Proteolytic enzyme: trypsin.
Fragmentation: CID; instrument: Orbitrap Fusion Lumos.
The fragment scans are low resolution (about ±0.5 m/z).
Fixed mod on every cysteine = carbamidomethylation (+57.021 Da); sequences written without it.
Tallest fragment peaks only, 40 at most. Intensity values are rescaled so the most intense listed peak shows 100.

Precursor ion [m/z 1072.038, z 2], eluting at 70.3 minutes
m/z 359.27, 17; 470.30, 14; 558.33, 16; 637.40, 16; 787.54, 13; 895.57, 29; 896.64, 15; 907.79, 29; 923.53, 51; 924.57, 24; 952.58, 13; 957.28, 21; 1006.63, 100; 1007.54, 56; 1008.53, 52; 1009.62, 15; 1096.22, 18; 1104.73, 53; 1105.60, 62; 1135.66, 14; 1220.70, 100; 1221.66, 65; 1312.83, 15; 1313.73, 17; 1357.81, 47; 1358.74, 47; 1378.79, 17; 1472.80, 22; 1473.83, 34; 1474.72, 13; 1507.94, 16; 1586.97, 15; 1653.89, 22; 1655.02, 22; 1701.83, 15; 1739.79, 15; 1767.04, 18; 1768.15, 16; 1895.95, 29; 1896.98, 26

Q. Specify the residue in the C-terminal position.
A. That is lysine (K).

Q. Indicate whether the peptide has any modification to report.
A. No, nothing to report.

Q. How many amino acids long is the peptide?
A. 18 amino acid residues.

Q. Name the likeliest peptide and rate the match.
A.
- MVVLDIDHPDIEEFIETK (confidence 0.99)

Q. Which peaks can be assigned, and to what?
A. y3-H2O 359.27; b5 558.33; y5 637.40; y7 895.57; y7 M+1 896.64; y15²⁺ 907.79; b8 923.53; b8 M+1 924.57; y16²⁺ 957.28; y17²⁺ 1006.63; b10 1135.66; y10 1220.70; y10 M+1 1221.66; y11 1357.81; y11 M+1 1358.74; y12 1472.80; b14 1653.89; b14 M+1 1655.02; b15 1767.04; b15 M+1 1768.15; b16 1895.95; b16 M+1 1896.98

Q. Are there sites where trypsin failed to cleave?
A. Count: 0.

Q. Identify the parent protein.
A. Vitamin B12-dependent ribonucleotide reductase (H641_01046, U1FF72), residues 233 to 250.

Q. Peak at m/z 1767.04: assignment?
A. The ion at m/z 1767.04 is b15, corresponding to the first 15 residues (MVVLDIDHPDIEEFI), charge 1+.

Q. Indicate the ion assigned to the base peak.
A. Identity of m/z 1006.63: y17²⁺ - the last 17 residues (VVLDIDHPDIEEFIETK), charge 2+.